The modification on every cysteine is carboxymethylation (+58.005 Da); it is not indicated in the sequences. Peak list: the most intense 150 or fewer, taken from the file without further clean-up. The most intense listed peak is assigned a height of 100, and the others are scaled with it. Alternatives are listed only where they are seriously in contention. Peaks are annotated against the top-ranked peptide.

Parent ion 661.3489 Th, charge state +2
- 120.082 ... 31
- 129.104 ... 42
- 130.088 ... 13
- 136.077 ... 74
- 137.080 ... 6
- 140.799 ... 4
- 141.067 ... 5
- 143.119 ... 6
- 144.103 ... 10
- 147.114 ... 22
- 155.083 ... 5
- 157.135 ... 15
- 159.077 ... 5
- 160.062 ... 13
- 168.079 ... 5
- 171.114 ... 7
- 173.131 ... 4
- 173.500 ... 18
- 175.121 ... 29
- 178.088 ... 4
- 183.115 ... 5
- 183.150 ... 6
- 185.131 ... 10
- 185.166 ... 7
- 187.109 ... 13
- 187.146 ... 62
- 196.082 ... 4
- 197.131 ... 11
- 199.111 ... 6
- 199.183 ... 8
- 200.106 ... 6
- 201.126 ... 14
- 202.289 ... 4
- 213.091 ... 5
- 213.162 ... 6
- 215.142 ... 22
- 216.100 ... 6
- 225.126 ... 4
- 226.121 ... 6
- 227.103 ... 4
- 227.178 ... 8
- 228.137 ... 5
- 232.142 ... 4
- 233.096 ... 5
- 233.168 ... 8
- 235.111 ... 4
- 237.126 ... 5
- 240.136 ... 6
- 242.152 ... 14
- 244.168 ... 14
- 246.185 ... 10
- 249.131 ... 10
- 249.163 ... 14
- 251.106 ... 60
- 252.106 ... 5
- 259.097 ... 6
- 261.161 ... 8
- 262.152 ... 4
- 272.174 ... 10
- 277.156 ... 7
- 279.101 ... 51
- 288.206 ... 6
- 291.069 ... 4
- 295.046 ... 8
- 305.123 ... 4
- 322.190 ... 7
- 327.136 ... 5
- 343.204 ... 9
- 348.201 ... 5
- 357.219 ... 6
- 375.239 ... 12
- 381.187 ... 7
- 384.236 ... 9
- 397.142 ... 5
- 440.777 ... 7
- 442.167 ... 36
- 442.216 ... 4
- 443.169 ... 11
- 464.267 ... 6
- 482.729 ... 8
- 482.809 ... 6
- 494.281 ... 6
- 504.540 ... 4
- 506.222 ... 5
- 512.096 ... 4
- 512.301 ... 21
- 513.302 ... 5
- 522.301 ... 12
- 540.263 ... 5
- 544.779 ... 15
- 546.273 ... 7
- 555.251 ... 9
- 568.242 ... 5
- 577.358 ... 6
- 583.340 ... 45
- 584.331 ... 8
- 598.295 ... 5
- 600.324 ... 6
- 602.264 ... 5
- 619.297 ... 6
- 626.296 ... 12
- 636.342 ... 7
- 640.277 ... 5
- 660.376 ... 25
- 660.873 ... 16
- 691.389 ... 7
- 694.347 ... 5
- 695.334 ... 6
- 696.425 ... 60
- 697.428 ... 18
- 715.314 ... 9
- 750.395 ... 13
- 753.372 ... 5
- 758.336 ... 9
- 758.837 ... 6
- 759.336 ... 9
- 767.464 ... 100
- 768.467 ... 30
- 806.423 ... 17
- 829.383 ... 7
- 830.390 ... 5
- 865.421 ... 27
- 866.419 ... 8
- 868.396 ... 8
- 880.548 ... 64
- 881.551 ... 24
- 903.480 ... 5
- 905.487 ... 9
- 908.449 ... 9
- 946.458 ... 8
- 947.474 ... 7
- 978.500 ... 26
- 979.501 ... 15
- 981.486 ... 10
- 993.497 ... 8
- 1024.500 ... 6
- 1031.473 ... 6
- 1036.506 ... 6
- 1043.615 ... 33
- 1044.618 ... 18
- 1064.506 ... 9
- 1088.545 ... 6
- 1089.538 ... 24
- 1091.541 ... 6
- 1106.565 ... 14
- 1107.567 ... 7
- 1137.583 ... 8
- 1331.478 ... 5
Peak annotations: 175.12: y1 | 375.24: y3 | 512.30: y4 | 583.34: y5 | 696.43: y6 | 767.46: y7 | 384.24: y7++ | 880.55: y8 | 440.78: y8++ | 1043.62: y9 | 279.10: b2 | 442.17: b3 | 555.25: b4 | 626.30: b5 | 947.47: b8 | 251.11: a2 | 598.30: a5 | 157.14: int(LA-CO) | 173.13: int(TV-CO) | 183.12: int(TV-H2O) | 185.13: int(LA) | 201.13: int(TV) | 249.16: int(YL-CO) | 277.16: int(YL) | 322.19: int(LAH) | 327.14: int(YY) | 136.08: Y immonium | 137.08: Y immonium M+1 | 252.11: a2 M+1 | 443.17: b3 M+1 | 513.30: y4 M+1 | 697.43: y6 M+1 | 768.47: y7 M+1 | 881.55: y8 M+1 | 1044.62: y9 M+1
Plausible peptides:
- DYYLALAHTVR 99%
Modifications: none; Chemical formula: C61H92N16O17; Theoretical neutral mass: 1320.6826 Da; Error: +0.5 ppm; Matched intensity: 44%; Neutral mass: 1320.683 Da; Stretches of unproven order: D1-Y2, T9-V10
Probable second peptide in the scan: TLQLDNNFEVK (2+), giving 147.11: y1 | 215.14: b2 | 246.19: y2 | 343.20: b3 | 522.30: y4 | 636.34: y5 | 865.42: y7 | 978.50: y8 | 1106.57: y9

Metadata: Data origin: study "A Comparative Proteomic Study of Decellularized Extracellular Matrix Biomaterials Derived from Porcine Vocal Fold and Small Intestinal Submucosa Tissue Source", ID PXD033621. Organism of origin: Sus scrofa. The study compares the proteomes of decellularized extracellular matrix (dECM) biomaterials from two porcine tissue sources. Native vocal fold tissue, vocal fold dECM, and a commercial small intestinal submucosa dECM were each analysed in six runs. Conditions of this sample: material: small intestinal submucosa; treatment: decellularized (commercial). The sample was digested using trypsin. Measurements were performed with Orbitrap Fusion as the instrument.